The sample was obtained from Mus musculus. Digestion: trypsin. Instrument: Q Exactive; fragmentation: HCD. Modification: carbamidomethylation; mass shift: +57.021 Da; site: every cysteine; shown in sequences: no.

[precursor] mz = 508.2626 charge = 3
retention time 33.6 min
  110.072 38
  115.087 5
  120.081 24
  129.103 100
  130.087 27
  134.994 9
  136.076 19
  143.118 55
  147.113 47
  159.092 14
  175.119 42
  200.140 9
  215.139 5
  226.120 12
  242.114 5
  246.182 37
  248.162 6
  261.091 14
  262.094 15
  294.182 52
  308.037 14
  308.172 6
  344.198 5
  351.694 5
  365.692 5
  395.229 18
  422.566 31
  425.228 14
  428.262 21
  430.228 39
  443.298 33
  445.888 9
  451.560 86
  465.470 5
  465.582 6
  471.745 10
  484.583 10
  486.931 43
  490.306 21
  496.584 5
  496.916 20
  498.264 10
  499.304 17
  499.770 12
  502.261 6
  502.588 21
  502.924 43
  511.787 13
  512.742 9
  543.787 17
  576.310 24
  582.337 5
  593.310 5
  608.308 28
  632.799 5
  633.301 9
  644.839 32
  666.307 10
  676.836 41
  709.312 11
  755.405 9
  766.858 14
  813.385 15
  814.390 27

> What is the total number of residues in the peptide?
13 residues long.

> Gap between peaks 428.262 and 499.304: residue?
The interval measures 71.042 and matches alanine (A), residue mass 71.037.

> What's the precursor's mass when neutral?
The m/z less the proton mass (1.00728), all multiplied by 3, is 1521.766 Da.

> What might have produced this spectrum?
1. AVHERHFM[+15.9949]APGVR | 99%

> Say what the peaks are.
110.07: imm(H), 120.08: imm(F), 143.12: a2, 175.12: y1, 226.12: internal APG, 308.17: b3, 365.69: b6++, 428.26: y4, 451.56: y11+++, 484.58: y12+++, 486.93: prec-CH4SO+++, 499.30: y5, 502.26: prec-H2O+++, 502.59: prec-NH3+++, 511.79: y9-CH4SO++, 512.74: b8++, 543.79: y9++, 576.31: y10-CH4SO++, 582.34: y6-CH4SO, 593.31: b5, 608.31: y10++, 644.84: y11-CH4SO++, 676.84: y11++